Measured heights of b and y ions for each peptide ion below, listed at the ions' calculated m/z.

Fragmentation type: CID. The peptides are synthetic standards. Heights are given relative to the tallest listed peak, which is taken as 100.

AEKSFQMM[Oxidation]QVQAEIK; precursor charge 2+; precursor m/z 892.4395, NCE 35
m=260.1969 i=12 = y2
m=329.1819 i=18 = b3
m=389.2395 i=12 = y3
m=416.2140 i=18 = b4
m=460.2766 i=41 = y4
m=549.2413 i=53 = b9^2
m=563.2824 i=24 = b5
m=588.3351 i=47 = y5
m=662.8049 i=6 = b11^2
m=687.4036 i=41 = y6
m=691.3409 i=29 = b6
m=698.3234 i=12 = b12^2
m=728.3522 i=12 = y12^2
m=762.8447 i=29 = b13^2
m=792.3997 i=100 = y13^2
m=815.4622 i=41 = y7
m=819.3867 i=24 = b14^2
m=822.3815 i=41 = b7
m=856.9210 i=29 = y14^2
m=962.4976 i=59 = y8
m=969.4169 i=18 = b8
m=1093.5381 i=88 = y9
m=1097.4755 i=24 = b9
m=1196.5438 i=59 = b10
m=1221.5966 i=59 = y10
m=1324.6024 i=41 = b11
m=1368.6650 i=53 = y11
m=1395.6395 i=24 = b12
m=1455.6970 i=82 = y12
m=1524.6821 i=53 = b13
m=1637.7662 i=18 = b14

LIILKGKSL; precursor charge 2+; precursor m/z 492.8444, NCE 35
m=219.1339 i=9 = y2
m=227.1754 i=41 = b2
m=323.2183 i=2 = y6^2
m=340.2595 i=19 = b3
m=347.2289 i=1 = y3
m=379.7604 i=73 = y7^2
m=383.7811 i=1 = b7^2
m=404.2504 i=19 = y4
m=427.2971 i=15 = b8^2
m=436.3024 i=29 = y8^2
m=453.3435 i=8 = b4
m=532.3453 i=31 = y5
m=581.4385 i=3 = b5
m=638.4600 i=2 = b6
m=645.4294 i=45 = y6
m=758.5134 i=100 = y7
m=766.5549 i=18 = b7
m=853.5870 i=3 = b8
m=871.5975 i=4 = y8

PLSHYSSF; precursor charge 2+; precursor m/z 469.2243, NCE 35
m=166.0863 i=91 = y1
m=211.1441 i=28 = b2
m=253.1183 i=95 = y2
m=298.1761 i=19 = b3
m=299.6528 i=12 = b5^2
m=320.6399 i=12 = y5^2
m=340.1503 i=24 = y3
m=343.1689 i=38 = b6^2
m=364.1559 i=18 = y6^2
m=386.6848 i=97 = b7^2
m=420.6980 i=4 = y7^2
m=435.2350 i=59 = b4
m=503.2137 i=33 = y4
m=598.2984 i=62 = b5
m=640.2725 i=9 = y5
m=685.3304 i=74 = b6
m=727.3046 i=74 = y6
m=772.3624 i=100 = b7
m=840.3887 i=18 = y7

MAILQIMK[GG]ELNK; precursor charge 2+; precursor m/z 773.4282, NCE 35
m=261.1557 i=16 = y2
m=316.1689 i=39 = b3
m=374.2398 i=14 = y3
m=429.2530 i=19 = b4
m=438.7340 i=1 = y6^2
m=495.2761 i=2 = y7^2
m=503.2824 i=39 = y4
m=522.2906 i=2 = b8^2
m=557.3116 i=26 = b5
m=559.3054 i=7 = y8^2
m=586.8120 i=10 = b9^2
m=615.8474 i=33 = y9^2
m=643.3540 i=17 = b10^2
m=670.3956 i=41 = b6
m=672.3894 i=32 = y10^2
m=700.3754 i=5 = b11^2
m=707.9080 i=14 = y11^2
m=745.4203 i=79 = y5
m=801.4362 i=17 = b7
m=876.4608 i=100 = y6
m=989.5448 i=81 = y7
m=1043.5740 i=32 = b8
m=1117.6034 i=63 = y8
m=1172.6166 i=18 = b9
m=1230.6875 i=30 = y9
m=1285.7007 i=35 = b10
m=1343.7715 i=4 = y10
m=1399.7437 i=14 = b11

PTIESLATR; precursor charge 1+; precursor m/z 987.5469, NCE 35
m=312.1918 i=4 = b3
m=347.2037 i=3 = y3
m=441.2344 i=17 = b4
m=460.2878 i=5 = y4
m=528.2664 i=7 = b5
m=547.3198 i=100 = y5
m=641.3505 i=6 = b6
m=676.3624 i=9 = y6
m=712.3876 i=12 = b7
m=789.4465 i=9 = y7
m=813.4352 i=8 = b8
m=890.4942 i=10 = y8

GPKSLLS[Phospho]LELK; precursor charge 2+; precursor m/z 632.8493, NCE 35
m=242.1499 i=6 = b5^2
m=260.1969 i=32 = y2
m=283.1765 i=19 = b3
m=298.6920 i=1 = b6^2
m=335.1646 i=2 = y5^2
m=370.2085 i=7 = b4
m=382.1911 i=2 = b7^2
m=389.2395 i=9 = y3
m=438.7332 i=1 = b8^2
m=448.2487 i=2 = y7^2
m=483.2926 i=20 = b5
m=502.3235 i=25 = y4
m=503.2545 i=6 = b9^2
m=555.8121 i=43 = y9^2
m=596.3766 i=44 = b6
m=604.3385 i=100 = y10^2
m=669.3219 i=24 = y5
m=763.3750 i=2 = b7
m=782.4059 i=7 = y6
m=876.4590 i=2 = b8
m=895.4900 i=5 = y7
m=982.5220 i=37 = y8
m=1005.5016 i=24 = b9
m=1110.6169 i=1 = y9
m=1118.5857 i=21 = b10

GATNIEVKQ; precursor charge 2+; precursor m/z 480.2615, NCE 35
m=147.0764 i=24 = y1
m=230.1135 i=11 = b3
m=275.1714 i=82 = y2
m=344.1565 i=8 = b4
m=365.7083 i=5 = y6^2
m=374.2398 i=32 = y3
m=407.2269 i=26 = b8^2
m=416.2322 i=61 = y7^2
m=451.7507 i=13 = y8^2
m=457.2405 i=61 = b5
m=503.2824 i=68 = y4
m=586.2831 i=21 = b6
m=616.3665 i=24 = y5
m=685.3515 i=100 = b7
m=730.4094 i=18 = y6
m=813.4465 i=71 = b8
m=831.4570 i=11 = y7